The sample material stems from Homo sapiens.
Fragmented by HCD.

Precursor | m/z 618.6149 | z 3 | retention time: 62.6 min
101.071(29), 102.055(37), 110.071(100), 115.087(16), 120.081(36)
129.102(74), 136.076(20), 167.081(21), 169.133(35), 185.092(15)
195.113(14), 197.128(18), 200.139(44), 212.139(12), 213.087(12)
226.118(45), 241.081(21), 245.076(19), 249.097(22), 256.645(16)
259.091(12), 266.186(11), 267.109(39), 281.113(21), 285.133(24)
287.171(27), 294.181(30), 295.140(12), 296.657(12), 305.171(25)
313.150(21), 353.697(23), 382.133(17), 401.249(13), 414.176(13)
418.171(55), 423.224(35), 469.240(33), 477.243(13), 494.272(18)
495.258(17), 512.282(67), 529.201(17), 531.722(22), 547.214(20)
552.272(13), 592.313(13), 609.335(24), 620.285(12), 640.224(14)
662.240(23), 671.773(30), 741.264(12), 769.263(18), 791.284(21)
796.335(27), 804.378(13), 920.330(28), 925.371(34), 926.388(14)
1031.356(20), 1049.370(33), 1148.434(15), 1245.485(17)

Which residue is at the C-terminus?
Aspartate, D.

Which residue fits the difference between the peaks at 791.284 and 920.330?
The observed gap, 129.046, agrees with the residue mass of glutamate (E), 129.043.

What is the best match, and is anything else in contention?
AKSPQPPVEEEDEHFD
Chance of being right: 99%

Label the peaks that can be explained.
y2 +FD 281.113; y3 +H 418.171; y4 +E 547.214; y5 +D 662.240; y6 +E 791.284; y7 +E 920.330; y8 +E 1049.370; y9 +V 1148.434; y10 +P 1245.485; y11 2+ +P 671.773; b2 +AK 200.139; b3 +S 287.171; b5 +PQ 512.282; b5 2+ 256.645; b6 +P 609.335; b6 2+ 305.171; b7 2+ +P 353.697; y4-H2O 529.201; y8-H2O 1031.356; b5-H2O 494.272; b5-NH3 495.258; b6-NH3 592.313; b6-NH3 2+ 296.657; internal SP-H2O 167.081; internal PV-CO 169.133; internal SP 185.092; internal PP 195.113; internal PV 197.128; internal PQ 226.118; internal EE-H2O 241.081; internal ED 245.076; internal EH-H2O 249.097; internal EE 259.091; internal EH 267.109; internal HF 285.133; internal PPV 294.181; internal SPQ-H2O 295.140; internal SPQ 313.150; internal DEH 382.133; internal EHF 414.176; internal PPVE 423.224; Q immonium 101.071; E immonium 102.055; H immonium 110.071; F immonium 120.081

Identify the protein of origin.
Heterogeneous nuclear ribonucleoprotein U (HNRNPU, Q00839), residues 269 to 284.

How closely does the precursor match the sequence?
Theory gives m/z 618.6111; the error is then +6.1 ppm.

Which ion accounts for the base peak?
The signal at m/z 110.071 corresponds to H immonium, namely the immonium ion of histidine.

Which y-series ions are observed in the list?
y2, y3, y4, y5, y6, y7, y8, y9, y10 and y11.